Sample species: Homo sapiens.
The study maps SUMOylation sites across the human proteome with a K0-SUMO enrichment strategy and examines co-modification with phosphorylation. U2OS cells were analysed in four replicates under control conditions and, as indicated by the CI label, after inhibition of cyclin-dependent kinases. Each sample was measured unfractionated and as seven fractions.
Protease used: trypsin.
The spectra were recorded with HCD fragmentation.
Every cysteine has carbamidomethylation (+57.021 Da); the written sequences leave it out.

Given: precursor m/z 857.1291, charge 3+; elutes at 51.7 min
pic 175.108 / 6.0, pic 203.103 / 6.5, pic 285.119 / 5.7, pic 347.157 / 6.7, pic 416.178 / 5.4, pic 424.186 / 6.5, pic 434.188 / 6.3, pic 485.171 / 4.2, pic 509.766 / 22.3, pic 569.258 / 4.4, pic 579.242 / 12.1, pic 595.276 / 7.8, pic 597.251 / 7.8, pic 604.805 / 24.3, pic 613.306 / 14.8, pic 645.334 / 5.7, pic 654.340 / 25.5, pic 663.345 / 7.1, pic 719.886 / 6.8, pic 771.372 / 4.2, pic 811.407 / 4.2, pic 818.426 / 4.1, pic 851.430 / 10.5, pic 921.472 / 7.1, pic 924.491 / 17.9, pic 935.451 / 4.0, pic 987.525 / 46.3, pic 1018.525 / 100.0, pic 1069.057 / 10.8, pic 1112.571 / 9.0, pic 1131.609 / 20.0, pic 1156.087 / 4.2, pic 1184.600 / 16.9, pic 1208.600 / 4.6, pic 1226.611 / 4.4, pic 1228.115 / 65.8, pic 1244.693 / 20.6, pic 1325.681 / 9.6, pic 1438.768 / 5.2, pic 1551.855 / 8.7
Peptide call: NDRLNPTLSQSVILPGGLVSMETK, probable
Mods: none | Calculated monoisotopic mass: 2568.3581 Da | Backbone bonds with an ion: 9 of 23 | From protein: Transcription factor 20 (TCF20, Q9UGU0)
Peak annotations: 509.77: y(10)²⁺; 595.28: y(5); 604.81: b(11)-H2O²⁺; 613.31: b(5); 654.34: b(12)-H2O²⁺; 663.35: b(12)²⁺; 719.89: b(13)²⁺; 811.41: b(7); 921.47: y(9); 924.49: b(8); 1018.53: y(10); 1131.61: y(11); 1208.60: b(11)-H2O; 1226.61: b(11); 1244.69: y(12); 1325.68: b(12); 1438.77: b(13); 1551.86: b(14)